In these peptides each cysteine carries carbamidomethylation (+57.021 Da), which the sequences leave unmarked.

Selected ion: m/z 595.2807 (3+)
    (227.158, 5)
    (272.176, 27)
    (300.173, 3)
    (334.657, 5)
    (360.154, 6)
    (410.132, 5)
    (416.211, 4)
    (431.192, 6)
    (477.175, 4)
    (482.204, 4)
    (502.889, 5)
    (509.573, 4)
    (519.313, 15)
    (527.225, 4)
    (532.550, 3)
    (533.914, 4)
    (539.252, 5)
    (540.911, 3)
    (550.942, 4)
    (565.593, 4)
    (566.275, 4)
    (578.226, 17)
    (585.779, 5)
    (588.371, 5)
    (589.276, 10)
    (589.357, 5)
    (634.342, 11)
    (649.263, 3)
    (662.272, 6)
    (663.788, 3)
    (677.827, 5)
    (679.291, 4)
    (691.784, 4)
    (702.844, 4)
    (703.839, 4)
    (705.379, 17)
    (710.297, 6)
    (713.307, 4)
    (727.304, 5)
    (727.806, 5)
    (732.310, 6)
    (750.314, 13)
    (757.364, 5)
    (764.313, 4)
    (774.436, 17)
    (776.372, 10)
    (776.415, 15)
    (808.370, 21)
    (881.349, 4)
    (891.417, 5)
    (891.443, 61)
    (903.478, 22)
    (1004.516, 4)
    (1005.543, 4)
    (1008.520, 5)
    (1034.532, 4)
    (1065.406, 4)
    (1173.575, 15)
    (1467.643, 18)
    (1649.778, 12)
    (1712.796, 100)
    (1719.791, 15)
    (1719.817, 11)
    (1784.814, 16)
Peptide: APFDM[Oxidation]ATMEADKEAIK
Estimated confidence: 99%
Elemental formula: C76H122N18O27S2
Monoisotopic mass: 1782.8168 Da
Explained intensity: 41%
Bonds covered: 10 of 15
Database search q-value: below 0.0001
Protein: Outer membrane protein assembly factor BamA (bamA, Q57CY5)
Position in protein: 135-150
Organism: Brucella abortus
Precursor neutral mass: 1782.820 Da
Stretches of unproven order: F3-D4, A10-D11, K12-E13, A14-K16
Explained peaks:
internal-PFD 360.154
b(4) 431.192
y(14)^3 539.252
b(5) 578.226
y(5) 588.371
p-18^3 589.276
b(6) 649.263
b(13)^2 727.304
b(13)^2+i 727.806
b(7)-18 732.310
b(7) 750.314
y(7) 774.436
y(14)-64^2 776.372
y(14)^2 808.370
b(8) 881.349
y(8) 903.478
y(9) 1034.532
y(15) 1712.796
Further peaks fit a co-eluting peptide: WIDAADGTTIK, 2+, precursor 595.80. Ions: b(2) 300.173, y(5) 519.313, y(6) 634.342, y(7) 705.379, y(8) 776.415, y(9) 891.443

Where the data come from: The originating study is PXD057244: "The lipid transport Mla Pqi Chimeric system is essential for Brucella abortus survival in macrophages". The biological material was derived from Brucella abortus. Proteins were cut into peptides with trypsin. Instrument for these spectra: timsTOF Pro.